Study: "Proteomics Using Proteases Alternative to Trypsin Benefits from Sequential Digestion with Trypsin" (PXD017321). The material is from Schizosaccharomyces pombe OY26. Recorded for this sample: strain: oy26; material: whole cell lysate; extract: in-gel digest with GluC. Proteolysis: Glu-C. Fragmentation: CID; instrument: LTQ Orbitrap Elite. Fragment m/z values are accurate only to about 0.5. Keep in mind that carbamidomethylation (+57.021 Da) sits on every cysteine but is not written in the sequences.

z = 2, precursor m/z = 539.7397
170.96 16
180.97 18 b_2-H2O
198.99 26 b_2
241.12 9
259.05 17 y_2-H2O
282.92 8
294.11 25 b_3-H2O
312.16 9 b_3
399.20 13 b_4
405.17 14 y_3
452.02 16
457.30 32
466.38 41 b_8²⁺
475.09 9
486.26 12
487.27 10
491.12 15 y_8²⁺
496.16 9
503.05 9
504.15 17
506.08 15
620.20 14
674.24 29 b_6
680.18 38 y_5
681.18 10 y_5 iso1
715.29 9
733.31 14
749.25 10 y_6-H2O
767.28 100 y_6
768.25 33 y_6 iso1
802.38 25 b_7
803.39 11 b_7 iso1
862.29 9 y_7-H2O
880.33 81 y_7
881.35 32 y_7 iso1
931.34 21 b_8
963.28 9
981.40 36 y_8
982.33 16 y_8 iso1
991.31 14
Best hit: PTISCDKEE
Certainty: confident, 99%
Formula: C43H71N11O19S; Theoretical neutral mass: 1077.4648 Da; Precursor mass error: +0.0 ppm; Share of listed intensity explained: 74%; Protein: Phenylalanine--tRNA ligase beta subunit (frs1, O42849); Position in protein: 2-10; Species: Schizosaccharomyces pombe; Residues whose order the peaks leave open: C5-D6